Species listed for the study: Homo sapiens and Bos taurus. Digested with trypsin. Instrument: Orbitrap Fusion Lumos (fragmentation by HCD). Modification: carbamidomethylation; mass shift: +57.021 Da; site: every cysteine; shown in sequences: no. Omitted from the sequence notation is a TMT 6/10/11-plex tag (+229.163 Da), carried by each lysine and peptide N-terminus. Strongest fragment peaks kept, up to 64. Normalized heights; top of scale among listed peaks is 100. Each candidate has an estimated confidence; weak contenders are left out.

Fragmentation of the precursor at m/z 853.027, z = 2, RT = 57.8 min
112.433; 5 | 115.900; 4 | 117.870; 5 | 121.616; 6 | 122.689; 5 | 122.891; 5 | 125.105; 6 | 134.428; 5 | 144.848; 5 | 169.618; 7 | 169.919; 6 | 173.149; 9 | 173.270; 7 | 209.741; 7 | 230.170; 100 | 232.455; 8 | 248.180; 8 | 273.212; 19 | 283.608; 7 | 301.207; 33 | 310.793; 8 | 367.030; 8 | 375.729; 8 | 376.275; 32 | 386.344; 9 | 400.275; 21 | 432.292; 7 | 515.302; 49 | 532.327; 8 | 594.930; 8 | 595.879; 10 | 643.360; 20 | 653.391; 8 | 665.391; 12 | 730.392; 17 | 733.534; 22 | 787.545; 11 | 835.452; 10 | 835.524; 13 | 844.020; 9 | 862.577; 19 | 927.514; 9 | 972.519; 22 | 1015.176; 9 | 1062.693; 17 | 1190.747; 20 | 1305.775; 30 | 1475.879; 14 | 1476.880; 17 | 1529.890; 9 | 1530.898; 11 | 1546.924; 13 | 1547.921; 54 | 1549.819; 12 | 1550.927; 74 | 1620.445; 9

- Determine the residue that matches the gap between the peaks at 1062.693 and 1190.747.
  The distance between the peaks is 128.054, which fits the residue mass of glutamine (Q), 128.059.

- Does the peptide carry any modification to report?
  No modification to report.

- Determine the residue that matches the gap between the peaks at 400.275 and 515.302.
  A gap of 115.027 fits aspartate (D), residue mass 115.027.

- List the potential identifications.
  AVDQSIEKK, 0.99

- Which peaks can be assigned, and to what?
  230.170 (tag ion), 273.212 (a1), 301.207 (b1), 376.275 (y1), 400.275 (b2), 515.302 (b3), 595.879 (y6++), 643.360 (b4), 653.391 (y7++), 665.391 (b8++), 730.392 (b5), 733.534 (y2), 844.020 (precursor-H2O++), 862.577 (y3), 972.519 (b7), 1062.693 (y5), 1190.747 (y6), 1305.775 (y7)

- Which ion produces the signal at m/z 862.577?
  The annotation at m/z 862.577 is y3, which stands for the last 3 residues (EKK), charge 1+.